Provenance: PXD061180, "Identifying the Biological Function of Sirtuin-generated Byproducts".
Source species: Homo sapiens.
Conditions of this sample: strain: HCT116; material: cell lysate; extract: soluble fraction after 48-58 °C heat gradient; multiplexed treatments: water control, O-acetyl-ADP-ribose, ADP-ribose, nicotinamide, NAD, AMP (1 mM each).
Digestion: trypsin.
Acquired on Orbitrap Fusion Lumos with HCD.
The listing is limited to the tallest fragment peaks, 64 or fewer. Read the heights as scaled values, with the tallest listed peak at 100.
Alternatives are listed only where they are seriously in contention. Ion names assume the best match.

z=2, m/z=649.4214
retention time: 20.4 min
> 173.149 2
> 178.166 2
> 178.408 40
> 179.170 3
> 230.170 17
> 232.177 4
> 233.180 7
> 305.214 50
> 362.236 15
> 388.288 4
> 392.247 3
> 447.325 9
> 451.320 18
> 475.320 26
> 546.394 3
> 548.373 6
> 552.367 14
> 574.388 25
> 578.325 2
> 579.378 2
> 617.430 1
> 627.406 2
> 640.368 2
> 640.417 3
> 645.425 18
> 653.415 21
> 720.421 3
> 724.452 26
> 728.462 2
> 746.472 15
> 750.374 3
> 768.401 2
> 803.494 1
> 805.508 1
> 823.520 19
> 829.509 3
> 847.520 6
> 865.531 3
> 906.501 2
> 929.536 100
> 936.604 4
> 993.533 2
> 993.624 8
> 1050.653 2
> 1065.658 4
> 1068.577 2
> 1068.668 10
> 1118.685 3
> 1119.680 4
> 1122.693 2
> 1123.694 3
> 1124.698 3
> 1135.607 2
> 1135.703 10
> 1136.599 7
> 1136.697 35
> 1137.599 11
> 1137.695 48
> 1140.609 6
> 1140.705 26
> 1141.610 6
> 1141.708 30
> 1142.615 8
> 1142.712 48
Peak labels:
451.320 y1 +K(+304.21)
552.367 y2 +T
653.415 y3 +T
724.452 y4 +A
823.520 y5 +V
936.604 y6 +I
362.236 b1 +(+304.21)-G
475.320 b2 +I
574.388 b3 +V
645.425 b4 +A
746.472 b5 +T
847.520 b6 +T
805.508 y5-H2O
728.462 b5-H2O
829.509 b6-H2O
447.325 a2
546.394 a3
617.430 a4
640.417 p-H2O++
305.214 intact tag
Peptide: (+304.21)-GIVATTK(+304.21)
Confidence: high, 99%
Modified residues: a TMTpro tag on the N-terminus and a TMTpro tag on K7
Formula: C46[13C]14H106N10[15N]4O16
Error: +1.6 ppm
From protein: Breast cancer anti-estrogen resistance protein 1 (BCAR1, P56945)
Protein positions: 825-831
Organism: Homo sapiens
Residues whose order the peaks leave open: none